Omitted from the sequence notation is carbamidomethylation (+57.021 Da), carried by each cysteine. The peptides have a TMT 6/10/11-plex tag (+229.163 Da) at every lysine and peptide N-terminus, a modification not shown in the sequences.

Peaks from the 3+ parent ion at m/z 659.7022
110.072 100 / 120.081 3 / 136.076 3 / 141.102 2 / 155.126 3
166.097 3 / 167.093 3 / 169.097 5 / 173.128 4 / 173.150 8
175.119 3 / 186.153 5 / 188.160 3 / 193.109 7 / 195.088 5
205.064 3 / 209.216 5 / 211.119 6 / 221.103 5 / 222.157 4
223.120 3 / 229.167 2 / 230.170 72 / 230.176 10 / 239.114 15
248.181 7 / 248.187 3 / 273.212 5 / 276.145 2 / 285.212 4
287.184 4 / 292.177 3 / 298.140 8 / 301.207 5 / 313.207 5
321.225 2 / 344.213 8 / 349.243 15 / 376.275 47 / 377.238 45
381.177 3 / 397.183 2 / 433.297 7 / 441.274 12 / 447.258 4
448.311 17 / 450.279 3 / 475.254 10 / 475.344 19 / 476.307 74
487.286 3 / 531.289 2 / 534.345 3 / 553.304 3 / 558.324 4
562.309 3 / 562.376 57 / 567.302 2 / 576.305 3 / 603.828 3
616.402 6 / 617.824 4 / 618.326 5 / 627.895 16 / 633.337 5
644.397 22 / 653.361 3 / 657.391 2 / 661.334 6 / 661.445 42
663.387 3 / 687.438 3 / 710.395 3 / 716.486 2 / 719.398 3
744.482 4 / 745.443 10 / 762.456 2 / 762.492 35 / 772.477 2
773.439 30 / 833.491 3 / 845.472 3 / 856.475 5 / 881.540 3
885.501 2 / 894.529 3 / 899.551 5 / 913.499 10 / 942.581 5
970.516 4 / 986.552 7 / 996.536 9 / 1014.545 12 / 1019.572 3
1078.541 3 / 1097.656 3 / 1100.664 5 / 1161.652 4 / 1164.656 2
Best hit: FVPAEM[Oxidation]GTHTVSVK (high, 99%)
PTMs: oxidation on M6
Molecular formula: C83[13C]8H147N19[15N]2O25S
Monoisotopic mass: 1976.0807 Da
Bonds covered: 10 of 13
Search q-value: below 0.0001
Stretches of unproven order: P3-A4, M6-T8
Fragment matches: 376.275 y(1); 475.344 y(2); 562.376 y(3); 661.445 y(4); 762.492 y(5); 899.551 y(6); 450.279 y(6)^2; 377.238 b(1); 476.307 b(2); 644.397 b(4); 773.439 b(5); 1078.541 b(8); 744.482 y(5)-H2O; 881.540 y(6)-H2O; 441.274 y(6)-H2O^2; 856.475 b(6)-CH4SO; 913.499 b(7)-CH4SO; 1014.545 b(8)-CH4SO; 349.243 a(1); 448.311 a(2); 616.402 a(4); 745.443 a(5); 141.102 int(PA-CO); 169.097 int(PA); 205.064 int(M[Oxidation]G); 211.119 int(TH-CO); 221.103 int(TH-H2O); 239.114 int(TH); 298.140 int(PAE); 397.183 int(GTHT); 110.072 immonium H; 120.081 immonium F; 230.170 cleaved tag

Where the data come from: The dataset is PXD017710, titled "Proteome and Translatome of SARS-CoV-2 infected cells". Sample organism: Homo sapiens. Sample details: run type: fraction series; material: cells; fraction: 6. Protease used: trypsin. Mass spectrometer Q Exactive HF, fragmentation HCD.